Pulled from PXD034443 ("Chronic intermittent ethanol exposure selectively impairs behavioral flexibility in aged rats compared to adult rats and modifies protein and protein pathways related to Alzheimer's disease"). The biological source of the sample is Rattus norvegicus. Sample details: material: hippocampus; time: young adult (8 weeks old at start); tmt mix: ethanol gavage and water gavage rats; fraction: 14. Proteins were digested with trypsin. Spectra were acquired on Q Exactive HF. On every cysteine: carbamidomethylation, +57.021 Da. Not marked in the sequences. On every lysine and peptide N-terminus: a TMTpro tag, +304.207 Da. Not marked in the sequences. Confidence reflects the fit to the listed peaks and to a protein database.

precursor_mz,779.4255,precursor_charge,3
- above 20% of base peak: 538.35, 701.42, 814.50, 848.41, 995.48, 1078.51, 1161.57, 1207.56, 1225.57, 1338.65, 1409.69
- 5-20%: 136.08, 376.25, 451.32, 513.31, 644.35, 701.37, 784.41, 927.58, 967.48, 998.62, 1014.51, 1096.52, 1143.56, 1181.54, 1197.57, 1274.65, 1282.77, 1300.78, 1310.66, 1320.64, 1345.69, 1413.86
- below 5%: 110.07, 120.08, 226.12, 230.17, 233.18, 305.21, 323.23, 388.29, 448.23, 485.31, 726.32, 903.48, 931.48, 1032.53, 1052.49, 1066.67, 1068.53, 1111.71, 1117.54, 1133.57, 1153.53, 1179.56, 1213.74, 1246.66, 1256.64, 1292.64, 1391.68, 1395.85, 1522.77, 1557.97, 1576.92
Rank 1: AHMGM[Oxidation]FTELAILYSK
ID confidence: almost certain
Chemical formula: C94[13C]14H172N20[15N]4O28S2
Backbone bonds with an ion: 14 of 14
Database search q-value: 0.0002
Protein match: Clathrin heavy chain 1 (Cltc, P11442)
Residues: 1312-1326
Protein's organism: Rattus norvegicus
Ions assigned: 110.07 [imm. H], 120.08 [imm. F], 136.08 [imm. Y], 305.21 [whole tag], 376.25 [b1], 451.32 [y1], 485.31 [a2], 513.31 [b2], 538.35 [y2], 644.35 [b3], 701.37 [b4], 701.42 [y3], 784.41 [b5-CH4SO], 814.50 [y4], 848.41 [b5], 903.48 [y13-H2O^2+], 927.58 [y5], 931.48 [b6-CH4SO], 967.48 [a6], 995.48 [b6], 998.62 [y6], 1032.53 [b7-CH4SO], 1068.53 [a7], 1078.51 [b7-H2O], 1096.52 [b7], 1111.71 [y7], 1161.57 [b8-CH4SO], 1197.57 [a8], 1207.56 [b8-H2O], 1225.57 [b8], 1274.65 [b9-CH4SO], 1310.66 [a9], 1320.64 [b9-H2O], 1338.65 [b9], 1345.69 [b10-CH4SO], 1391.68 [b10-H2O], 1409.69 [b10], 1522.77 [b11]